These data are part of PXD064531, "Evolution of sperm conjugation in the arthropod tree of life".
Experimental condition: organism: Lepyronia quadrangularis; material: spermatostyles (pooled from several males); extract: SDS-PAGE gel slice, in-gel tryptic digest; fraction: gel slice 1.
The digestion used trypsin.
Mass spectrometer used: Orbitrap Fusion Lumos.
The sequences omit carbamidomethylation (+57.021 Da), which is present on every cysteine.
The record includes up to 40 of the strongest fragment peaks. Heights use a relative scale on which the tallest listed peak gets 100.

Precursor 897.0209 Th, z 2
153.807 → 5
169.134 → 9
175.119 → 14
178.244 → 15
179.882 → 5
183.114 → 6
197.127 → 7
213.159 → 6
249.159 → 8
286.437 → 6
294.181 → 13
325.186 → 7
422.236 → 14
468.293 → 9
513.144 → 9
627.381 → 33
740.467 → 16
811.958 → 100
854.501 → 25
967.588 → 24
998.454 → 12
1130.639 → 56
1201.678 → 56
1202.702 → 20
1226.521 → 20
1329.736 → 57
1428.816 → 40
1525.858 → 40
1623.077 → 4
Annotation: 175.119 is y1, 627.381 is y5, 740.467 is y6, 854.501 is y7, 967.588 is y8, 1130.639 is y9, 1201.678 is y10, 1329.736 is y11, 1428.816 is y12, 1525.858 is y13, 811.958 is y14²⁺, 197.127 is int. PV, 294.181 is int. PPV, 325.186 is int. PVQ, 422.236 is int. PPVQ
Best candidate: GLPPVQAYLNIPEIIR [firm]
Modified residues: none
Calculated monoisotopic mass: 1792.0247 Da
Precursor mass error: +1.4 ppm
Explained intensity: 79%
Bonds covered: 11 of 15
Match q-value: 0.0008
From protein: Biotin carboxylation domain-containing protein (g.39768, A0A1B6FNR2)
Location: 105-120
Observed mass: 1792.027 Da